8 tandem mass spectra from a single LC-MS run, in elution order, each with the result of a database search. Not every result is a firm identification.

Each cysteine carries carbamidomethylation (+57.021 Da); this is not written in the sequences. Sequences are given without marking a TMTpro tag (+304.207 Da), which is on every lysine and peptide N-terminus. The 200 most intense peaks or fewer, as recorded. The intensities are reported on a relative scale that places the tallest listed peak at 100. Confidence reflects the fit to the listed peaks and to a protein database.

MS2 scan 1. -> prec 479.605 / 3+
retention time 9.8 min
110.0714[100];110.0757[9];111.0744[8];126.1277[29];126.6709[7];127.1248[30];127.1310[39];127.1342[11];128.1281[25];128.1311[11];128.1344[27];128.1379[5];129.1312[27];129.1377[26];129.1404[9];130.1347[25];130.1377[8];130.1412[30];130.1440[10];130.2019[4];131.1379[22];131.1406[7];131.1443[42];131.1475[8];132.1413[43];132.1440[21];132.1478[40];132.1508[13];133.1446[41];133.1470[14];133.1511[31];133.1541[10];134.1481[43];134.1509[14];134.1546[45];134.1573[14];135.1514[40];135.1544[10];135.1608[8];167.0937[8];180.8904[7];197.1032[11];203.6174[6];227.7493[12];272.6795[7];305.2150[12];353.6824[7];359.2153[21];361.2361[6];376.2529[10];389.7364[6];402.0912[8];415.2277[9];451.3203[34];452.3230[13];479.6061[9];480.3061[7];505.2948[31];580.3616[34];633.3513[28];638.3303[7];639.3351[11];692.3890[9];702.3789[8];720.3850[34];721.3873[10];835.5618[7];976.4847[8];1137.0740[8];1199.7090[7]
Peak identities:
451.3203  y1
580.3616  y2
359.2153  y3 2+
376.2529  b1
505.2948  b2
633.3513  b3
720.3850  b4
702.3789  b4-H2O
692.3890  a4
479.6061  precursor 3+
110.0714  imm. H
305.2150  intact tag
126.1277  reporter ion
127.1248  reporter ion
127.1310  reporter ion
127.1342  reporter ion
128.1281  reporter ion
128.1311  reporter ion
128.1344  reporter ion
128.1379  reporter ion
129.1312  reporter ion
129.1377  reporter ion
129.1404  reporter ion
130.1347  reporter ion
130.1377  reporter ion
130.1412  reporter ion
130.1440  reporter ion
131.1379  reporter ion
131.1406  reporter ion
131.1443  reporter ion
131.1475  reporter ion
132.1413  reporter ion
132.1440  reporter ion
132.1478  reporter ion
132.1508  reporter ion
133.1446  reporter ion
133.1470  reporter ion
133.1511  reporter ion
133.1541  reporter ion
134.1481  reporter ion
134.1509  reporter ion
134.1546  reporter ion
134.1573  reporter ion
135.1514  reporter ion
135.1544  reporter ion
135.1608  reporter ion
111.0744  imm. H iso1
452.3230  y1 iso1
721.3873  b4 iso1
ID: AEQSHEK
Assignment confidence: strong
Matched intensity: 88%; Source protein: Dysbindin domain-containing protein 1 (DBNDD1, Q9H9R9); Position in protein: 127-133

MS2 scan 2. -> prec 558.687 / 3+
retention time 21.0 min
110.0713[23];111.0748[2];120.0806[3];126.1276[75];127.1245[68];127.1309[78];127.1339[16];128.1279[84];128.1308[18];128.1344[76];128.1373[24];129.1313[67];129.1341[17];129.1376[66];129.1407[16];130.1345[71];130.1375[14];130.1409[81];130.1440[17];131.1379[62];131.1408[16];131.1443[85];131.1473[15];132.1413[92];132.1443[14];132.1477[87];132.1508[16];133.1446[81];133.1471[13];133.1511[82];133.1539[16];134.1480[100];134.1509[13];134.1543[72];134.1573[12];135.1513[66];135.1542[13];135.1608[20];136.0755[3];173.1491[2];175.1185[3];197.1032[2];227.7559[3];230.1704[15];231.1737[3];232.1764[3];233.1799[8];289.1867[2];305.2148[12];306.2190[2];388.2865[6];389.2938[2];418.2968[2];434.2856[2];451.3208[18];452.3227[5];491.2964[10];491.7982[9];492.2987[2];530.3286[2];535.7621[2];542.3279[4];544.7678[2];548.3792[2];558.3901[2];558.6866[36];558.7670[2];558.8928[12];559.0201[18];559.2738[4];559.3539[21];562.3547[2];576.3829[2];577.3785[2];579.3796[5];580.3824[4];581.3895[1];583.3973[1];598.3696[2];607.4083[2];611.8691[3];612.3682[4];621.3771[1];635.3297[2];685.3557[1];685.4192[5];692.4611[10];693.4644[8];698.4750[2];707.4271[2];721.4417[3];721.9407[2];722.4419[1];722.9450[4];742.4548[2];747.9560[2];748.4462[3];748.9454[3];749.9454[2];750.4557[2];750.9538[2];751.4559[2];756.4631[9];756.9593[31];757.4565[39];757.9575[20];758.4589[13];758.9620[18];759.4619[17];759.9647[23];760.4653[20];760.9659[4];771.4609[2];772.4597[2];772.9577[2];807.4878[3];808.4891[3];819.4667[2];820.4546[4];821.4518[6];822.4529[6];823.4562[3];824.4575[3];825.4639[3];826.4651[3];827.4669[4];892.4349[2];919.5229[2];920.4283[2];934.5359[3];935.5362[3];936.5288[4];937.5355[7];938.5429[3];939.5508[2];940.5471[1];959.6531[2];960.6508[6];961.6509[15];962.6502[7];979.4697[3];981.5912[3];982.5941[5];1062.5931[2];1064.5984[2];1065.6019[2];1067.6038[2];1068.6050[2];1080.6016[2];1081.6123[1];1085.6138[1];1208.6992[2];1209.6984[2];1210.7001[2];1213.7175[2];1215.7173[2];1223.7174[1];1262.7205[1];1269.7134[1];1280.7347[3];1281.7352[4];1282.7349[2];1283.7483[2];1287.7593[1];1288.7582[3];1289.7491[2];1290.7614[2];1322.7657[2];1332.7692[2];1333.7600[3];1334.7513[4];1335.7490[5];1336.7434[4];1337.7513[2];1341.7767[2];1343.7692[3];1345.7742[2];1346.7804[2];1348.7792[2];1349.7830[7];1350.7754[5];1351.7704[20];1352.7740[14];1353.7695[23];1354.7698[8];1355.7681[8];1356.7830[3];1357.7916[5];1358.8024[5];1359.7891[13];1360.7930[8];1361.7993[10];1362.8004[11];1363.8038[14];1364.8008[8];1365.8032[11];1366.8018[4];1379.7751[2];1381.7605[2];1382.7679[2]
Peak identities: nothing assigned
ID: unknown

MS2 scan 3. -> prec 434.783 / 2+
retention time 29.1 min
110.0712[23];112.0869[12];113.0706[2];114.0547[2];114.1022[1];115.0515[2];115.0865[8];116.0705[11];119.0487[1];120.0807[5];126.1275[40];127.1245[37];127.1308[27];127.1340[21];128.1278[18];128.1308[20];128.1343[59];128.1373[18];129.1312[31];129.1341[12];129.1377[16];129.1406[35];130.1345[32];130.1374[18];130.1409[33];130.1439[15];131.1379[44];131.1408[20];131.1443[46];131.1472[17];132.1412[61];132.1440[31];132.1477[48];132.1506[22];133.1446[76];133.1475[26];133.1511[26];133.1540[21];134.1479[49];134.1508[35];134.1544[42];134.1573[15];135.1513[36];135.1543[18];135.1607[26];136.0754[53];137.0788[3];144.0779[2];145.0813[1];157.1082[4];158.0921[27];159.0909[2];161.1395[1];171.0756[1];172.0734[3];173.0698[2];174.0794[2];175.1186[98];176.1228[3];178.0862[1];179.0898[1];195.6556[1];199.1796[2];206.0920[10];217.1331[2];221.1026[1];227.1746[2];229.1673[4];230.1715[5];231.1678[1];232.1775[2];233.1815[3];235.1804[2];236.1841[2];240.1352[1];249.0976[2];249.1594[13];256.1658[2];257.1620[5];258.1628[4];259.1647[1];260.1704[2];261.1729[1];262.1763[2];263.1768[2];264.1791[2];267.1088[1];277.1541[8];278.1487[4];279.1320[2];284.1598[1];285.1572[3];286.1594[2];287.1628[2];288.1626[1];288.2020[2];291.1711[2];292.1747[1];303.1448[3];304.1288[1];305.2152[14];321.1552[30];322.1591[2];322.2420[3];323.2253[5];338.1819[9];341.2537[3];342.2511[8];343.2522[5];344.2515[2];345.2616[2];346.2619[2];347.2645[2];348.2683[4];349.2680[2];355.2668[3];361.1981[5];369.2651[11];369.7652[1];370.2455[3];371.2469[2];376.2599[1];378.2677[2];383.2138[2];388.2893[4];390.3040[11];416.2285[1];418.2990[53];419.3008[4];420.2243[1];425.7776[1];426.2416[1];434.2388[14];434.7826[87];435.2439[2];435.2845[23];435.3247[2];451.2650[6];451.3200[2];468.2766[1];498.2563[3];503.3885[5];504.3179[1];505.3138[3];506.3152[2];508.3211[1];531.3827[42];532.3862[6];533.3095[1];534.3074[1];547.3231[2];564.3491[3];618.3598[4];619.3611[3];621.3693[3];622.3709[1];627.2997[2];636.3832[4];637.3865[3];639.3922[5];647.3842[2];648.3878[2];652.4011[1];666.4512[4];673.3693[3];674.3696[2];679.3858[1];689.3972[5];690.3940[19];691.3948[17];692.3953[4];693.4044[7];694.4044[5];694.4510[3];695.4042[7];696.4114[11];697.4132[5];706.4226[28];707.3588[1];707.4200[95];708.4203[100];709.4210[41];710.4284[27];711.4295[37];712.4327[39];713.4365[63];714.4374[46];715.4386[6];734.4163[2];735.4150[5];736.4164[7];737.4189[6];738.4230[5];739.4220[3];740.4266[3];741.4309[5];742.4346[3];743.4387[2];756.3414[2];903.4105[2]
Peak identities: nothing assigned
ID: not identified

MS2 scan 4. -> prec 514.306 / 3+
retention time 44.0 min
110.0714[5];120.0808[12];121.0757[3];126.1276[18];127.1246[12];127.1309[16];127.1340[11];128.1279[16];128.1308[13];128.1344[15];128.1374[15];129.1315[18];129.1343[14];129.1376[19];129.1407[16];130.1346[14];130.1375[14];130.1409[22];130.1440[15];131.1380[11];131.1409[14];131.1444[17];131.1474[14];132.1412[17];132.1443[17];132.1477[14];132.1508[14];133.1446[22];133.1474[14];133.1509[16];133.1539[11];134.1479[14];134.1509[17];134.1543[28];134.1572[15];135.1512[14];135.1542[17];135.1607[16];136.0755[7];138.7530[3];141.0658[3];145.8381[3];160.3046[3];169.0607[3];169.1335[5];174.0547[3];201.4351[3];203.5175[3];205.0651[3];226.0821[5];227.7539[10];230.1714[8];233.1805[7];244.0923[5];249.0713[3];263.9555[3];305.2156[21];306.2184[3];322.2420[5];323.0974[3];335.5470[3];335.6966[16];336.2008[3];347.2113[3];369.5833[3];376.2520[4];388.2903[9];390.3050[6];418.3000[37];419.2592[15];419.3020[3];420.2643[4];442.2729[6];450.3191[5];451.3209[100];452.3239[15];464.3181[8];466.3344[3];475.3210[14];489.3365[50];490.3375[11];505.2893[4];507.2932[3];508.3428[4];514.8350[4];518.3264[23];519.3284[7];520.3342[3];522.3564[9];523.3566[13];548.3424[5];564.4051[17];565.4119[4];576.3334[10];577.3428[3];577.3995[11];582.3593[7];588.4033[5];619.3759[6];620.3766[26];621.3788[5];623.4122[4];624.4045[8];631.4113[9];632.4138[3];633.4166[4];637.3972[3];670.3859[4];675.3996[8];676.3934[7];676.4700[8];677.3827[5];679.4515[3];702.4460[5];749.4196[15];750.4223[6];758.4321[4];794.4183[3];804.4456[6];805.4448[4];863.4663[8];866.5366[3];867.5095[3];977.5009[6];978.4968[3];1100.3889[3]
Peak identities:
451.3209  y1
564.4051  y2
418.3000  b1
489.3365  b2
620.3766  b3
749.4196  b4
863.4663  b5
977.5009  b6
390.3050  a1
305.2156  intact tag
126.1276  reporter ion
127.1246  reporter ion
127.1309  reporter ion
127.1340  reporter ion
128.1279  reporter ion
128.1308  reporter ion
128.1344  reporter ion
128.1374  reporter ion
129.1315  reporter ion
129.1343  reporter ion
129.1376  reporter ion
129.1407  reporter ion
130.1346  reporter ion
130.1375  reporter ion
130.1409  reporter ion
130.1440  reporter ion
131.1380  reporter ion
131.1409  reporter ion
131.1444  reporter ion
131.1474  reporter ion
132.1412  reporter ion
132.1443  reporter ion
132.1477  reporter ion
132.1508  reporter ion
133.1446  reporter ion
133.1474  reporter ion
133.1509  reporter ion
133.1539  reporter ion
134.1479  reporter ion
134.1509  reporter ion
134.1543  reporter ion
134.1572  reporter ion
135.1512  reporter ion
135.1542  reporter ion
135.1607  reporter ion
306.2184  intact tag iso1
419.3020  b1 iso1
452.3239  y1 iso1
490.3375  b2 iso1
565.4119  y2 iso1
621.3788  b3 iso1
750.4223  b4 iso1
978.4968  b6 iso1
ID: LAMENNIK
Assignment confidence: strong
Matched intensity: 68%; Source protein: Lipoamide acyltransferase component of branched-chain alpha-keto acid dehydrogenase complex, mitochondrial (DBT, P11182); Position in protein: 180-187

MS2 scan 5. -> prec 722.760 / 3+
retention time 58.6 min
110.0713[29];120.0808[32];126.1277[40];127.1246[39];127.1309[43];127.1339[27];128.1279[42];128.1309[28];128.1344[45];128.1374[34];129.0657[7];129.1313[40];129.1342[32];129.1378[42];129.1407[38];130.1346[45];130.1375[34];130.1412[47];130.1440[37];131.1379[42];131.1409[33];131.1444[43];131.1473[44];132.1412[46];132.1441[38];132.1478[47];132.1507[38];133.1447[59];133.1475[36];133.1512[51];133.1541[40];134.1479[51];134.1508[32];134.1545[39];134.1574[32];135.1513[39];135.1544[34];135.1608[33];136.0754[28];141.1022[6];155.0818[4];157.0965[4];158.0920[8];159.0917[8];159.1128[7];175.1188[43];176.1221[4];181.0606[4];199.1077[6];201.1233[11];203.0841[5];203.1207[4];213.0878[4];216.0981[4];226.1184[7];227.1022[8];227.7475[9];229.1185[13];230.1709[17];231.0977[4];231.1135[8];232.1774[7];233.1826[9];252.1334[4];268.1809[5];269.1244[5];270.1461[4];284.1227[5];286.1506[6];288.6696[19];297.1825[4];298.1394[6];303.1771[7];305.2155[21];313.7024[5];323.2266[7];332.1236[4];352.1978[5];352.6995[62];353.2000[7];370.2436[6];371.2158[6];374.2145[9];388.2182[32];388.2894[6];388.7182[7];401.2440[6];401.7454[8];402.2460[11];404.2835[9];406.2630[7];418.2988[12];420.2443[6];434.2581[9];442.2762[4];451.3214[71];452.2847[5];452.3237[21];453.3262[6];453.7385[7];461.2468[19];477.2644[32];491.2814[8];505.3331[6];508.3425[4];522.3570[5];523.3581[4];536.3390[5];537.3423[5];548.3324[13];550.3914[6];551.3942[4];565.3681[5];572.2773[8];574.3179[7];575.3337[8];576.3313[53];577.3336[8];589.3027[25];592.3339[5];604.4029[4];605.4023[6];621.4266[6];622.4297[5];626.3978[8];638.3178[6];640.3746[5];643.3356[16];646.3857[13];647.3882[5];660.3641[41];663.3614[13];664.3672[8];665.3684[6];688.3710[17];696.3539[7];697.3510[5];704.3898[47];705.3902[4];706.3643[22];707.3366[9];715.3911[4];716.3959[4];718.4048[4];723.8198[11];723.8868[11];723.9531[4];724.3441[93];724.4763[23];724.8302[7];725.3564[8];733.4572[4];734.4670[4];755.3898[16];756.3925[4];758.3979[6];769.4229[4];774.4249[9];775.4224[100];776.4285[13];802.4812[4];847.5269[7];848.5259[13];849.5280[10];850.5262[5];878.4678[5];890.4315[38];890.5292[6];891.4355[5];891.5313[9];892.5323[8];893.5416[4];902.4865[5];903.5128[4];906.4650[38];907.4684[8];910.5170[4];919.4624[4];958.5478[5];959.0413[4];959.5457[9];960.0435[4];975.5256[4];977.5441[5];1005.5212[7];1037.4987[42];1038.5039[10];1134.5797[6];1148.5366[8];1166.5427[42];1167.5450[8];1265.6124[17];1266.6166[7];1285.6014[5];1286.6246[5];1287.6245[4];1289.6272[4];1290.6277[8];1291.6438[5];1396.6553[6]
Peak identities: nothing assigned
ID: unidentified

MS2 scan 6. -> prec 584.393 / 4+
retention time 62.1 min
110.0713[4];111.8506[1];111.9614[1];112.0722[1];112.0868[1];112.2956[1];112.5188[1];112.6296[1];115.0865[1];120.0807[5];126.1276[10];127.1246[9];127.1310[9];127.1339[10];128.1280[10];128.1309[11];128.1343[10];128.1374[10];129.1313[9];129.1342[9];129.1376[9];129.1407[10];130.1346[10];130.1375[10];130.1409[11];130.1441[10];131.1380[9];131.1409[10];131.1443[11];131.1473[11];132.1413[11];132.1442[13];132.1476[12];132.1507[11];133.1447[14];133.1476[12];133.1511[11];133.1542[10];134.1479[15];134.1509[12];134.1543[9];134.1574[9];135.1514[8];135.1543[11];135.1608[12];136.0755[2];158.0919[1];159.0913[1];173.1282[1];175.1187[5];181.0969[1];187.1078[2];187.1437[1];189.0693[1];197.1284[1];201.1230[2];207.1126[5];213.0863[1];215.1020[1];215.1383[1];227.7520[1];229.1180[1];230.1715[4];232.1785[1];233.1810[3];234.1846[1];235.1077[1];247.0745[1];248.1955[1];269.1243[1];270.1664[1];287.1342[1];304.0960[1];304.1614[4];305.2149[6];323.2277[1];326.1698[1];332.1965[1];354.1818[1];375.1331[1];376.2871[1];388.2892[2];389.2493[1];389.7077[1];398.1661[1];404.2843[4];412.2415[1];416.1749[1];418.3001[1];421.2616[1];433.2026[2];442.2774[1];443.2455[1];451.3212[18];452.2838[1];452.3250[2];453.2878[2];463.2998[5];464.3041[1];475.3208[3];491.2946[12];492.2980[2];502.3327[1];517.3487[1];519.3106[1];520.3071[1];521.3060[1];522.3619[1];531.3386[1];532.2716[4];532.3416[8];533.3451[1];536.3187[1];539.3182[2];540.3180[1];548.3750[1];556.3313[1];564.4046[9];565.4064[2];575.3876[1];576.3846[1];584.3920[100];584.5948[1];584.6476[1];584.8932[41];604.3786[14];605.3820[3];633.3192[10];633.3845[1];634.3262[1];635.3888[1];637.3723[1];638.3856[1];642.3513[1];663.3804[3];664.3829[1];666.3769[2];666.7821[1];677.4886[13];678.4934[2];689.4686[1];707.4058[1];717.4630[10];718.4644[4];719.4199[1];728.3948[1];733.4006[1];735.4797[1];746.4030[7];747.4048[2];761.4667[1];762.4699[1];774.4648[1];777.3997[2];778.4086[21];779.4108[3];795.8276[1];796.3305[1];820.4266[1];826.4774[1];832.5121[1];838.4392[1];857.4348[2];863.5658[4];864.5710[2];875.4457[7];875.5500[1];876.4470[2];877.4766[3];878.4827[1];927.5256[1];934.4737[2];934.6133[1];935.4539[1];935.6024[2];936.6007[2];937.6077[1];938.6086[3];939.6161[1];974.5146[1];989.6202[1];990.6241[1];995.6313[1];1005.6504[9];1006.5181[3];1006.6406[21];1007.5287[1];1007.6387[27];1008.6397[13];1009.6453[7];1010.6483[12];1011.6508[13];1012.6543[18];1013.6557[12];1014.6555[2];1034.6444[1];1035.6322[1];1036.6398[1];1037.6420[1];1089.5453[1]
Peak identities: nothing assigned
ID: no confident match
Several fragments fit a peptide of similar m/z: VAGMDVELTVEER (3+), giving y1 175.1187, y2 304.1614, y3 433.2026, b2 475.3208, y4 532.2716, b3 532.3416, y5 633.3192, b4 663.3804, y6 746.4030, b5 778.4086, y7 875.4457, b6 877.4766, y8 974.5146, b7 1006.5181, y9 1089.5453

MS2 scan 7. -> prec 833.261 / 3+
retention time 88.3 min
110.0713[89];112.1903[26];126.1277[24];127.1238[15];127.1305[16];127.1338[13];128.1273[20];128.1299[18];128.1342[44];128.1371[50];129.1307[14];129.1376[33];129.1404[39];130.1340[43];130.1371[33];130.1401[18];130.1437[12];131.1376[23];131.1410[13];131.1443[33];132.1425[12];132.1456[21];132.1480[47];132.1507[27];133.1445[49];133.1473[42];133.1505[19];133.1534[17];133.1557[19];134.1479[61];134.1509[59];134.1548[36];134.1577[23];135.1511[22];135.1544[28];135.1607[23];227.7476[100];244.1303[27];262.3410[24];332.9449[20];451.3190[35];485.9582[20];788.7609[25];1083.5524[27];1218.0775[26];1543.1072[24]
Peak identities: nothing assigned
ID: unidentified

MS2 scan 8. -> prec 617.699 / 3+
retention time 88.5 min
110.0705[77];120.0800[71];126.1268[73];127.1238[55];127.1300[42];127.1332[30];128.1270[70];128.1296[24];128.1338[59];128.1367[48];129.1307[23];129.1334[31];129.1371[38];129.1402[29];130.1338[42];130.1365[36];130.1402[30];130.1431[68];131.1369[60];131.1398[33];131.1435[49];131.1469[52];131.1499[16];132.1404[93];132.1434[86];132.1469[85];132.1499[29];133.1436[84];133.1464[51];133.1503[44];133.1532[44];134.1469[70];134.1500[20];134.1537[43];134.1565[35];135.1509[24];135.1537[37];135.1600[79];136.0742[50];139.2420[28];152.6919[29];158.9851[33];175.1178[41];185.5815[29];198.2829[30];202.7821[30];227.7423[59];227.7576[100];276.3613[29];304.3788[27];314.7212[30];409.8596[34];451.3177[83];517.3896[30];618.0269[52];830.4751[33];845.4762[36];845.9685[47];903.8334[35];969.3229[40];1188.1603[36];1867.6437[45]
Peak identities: nothing assigned
ID: unknown

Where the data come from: Biological source: Homo sapiens. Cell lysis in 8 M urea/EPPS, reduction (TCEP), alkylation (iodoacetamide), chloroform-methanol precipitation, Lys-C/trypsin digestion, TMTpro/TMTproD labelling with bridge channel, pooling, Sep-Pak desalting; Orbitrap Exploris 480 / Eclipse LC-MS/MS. Proteins were digested with trypsin. Ions fragmented via HCD.